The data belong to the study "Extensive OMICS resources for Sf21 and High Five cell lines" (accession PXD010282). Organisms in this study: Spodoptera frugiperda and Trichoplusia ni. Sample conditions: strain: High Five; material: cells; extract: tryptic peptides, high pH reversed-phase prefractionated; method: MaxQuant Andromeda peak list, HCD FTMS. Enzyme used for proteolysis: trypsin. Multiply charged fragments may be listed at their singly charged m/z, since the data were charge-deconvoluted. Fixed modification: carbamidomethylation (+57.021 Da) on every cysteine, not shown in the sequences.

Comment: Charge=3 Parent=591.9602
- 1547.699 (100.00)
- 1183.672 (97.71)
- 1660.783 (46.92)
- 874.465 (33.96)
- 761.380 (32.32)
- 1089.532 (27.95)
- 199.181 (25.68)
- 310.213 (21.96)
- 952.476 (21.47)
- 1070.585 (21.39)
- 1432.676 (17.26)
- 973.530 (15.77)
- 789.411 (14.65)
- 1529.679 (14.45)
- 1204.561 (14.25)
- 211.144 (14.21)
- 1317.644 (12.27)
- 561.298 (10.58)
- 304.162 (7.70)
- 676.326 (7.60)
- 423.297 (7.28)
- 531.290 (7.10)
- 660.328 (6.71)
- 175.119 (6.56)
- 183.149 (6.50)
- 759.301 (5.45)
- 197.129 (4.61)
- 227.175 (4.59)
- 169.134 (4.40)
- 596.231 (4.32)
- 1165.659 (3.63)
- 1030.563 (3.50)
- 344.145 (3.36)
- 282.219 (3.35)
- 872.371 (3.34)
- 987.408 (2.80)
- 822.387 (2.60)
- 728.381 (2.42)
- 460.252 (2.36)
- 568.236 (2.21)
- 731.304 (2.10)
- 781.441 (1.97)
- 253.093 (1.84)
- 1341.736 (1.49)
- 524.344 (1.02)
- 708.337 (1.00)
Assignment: IIDDLDHYIDKEER 0.99
PTMs: none | Formula: C77H120N20O28 | Calculated mass: 1772.8581 Da | Share of listed intensity explained: 52% | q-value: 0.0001 | From protein: procollagen-proline 4-dioxygenase (LOC113497383, A0A7E5VX81) | Location: 44-57 | Species: Trichoplusia ni | Observed mass: 1772.859 Da | Order not shown by the fragments: K11-E12
What each peak is: {"175.119": "y1", "199.181": "a2", "227.175": "b2", "253.093": "internal DH", "304.162": "y2", "344.145": "internal IDD", "561.298": "y4", "676.326": "y5", "789.411": "y6", "952.476": "y7", "1089.532": "y8", "1204.561": "y9", "1317.644": "y10", "1432.676": "y11", "1529.679": "y12-H2O", "1547.699": "y12", "1660.783": "y13"}